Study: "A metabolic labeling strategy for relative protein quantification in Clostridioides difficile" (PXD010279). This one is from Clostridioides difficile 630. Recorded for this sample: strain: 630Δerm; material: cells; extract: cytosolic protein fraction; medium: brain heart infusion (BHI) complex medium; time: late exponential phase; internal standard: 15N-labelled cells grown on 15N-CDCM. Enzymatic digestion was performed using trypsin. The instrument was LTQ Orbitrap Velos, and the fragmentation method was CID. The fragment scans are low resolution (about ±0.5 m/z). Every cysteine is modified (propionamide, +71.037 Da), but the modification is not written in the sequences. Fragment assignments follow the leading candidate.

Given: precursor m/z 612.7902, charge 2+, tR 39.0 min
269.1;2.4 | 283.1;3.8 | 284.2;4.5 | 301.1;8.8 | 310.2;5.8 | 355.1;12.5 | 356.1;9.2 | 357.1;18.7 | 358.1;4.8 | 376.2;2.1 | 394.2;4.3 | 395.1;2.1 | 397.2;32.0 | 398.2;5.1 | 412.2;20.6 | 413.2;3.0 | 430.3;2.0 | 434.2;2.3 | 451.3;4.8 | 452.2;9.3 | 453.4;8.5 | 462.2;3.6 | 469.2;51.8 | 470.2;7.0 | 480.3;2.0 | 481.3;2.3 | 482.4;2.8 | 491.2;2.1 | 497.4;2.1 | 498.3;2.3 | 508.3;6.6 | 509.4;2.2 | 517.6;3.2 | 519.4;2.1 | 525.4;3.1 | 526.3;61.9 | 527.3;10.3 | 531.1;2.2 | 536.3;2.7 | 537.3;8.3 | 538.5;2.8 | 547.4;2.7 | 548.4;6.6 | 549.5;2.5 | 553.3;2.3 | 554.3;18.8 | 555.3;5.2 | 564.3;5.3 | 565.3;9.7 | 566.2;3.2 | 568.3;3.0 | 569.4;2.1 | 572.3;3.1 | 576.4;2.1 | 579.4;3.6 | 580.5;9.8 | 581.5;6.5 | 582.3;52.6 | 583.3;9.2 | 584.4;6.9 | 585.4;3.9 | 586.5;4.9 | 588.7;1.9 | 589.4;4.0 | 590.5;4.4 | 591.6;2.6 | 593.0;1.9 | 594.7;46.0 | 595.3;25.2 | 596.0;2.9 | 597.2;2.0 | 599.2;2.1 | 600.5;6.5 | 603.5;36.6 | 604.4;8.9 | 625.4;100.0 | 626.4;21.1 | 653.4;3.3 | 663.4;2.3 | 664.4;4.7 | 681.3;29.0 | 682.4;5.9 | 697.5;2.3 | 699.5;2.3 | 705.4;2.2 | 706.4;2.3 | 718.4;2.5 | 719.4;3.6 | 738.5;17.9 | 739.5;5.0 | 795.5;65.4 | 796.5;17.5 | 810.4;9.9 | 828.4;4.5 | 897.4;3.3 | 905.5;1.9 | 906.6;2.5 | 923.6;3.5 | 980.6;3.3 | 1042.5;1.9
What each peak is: 310.2 = y2 +YK, 397.2 = y3 +S, 526.3 = y4 +E, 625.4 = y5 +V, 738.5 = y6 +L, 795.5 = y7 +G, 923.6 = y8 +Q, 980.6 = y9 +G, 430.3 = b4, 699.5 = b7 +GLV, 828.4 = b8 +E, 905.5 = y8-H2O, 284.2 = b3-H2O, 412.2 = b4-H2O, 469.2 = b5-H2O, 582.3 = b6-H2O, 681.3 = b7-H2O, 810.4 = b8-H2O, 603.5 = precursor-H2O(2+), 398.2 = y3+i, 527.3 = y4+i, 626.4 = y5+i, 739.5 = y6+i, 796.5 = y7+i
Peptide: EN[Deamidated]GQGLVESYK
ID confidence: 0.99
Formula: C52H81N13O21
Matched intensity: 58%
Protein match: Phenylalanine--tRNA ligase beta subunit (pheT, Q189P6)
Residues: 730-740
Species: Clostridioides difficile
Residues whose order the peaks leave open: E1-N2, Y10-K11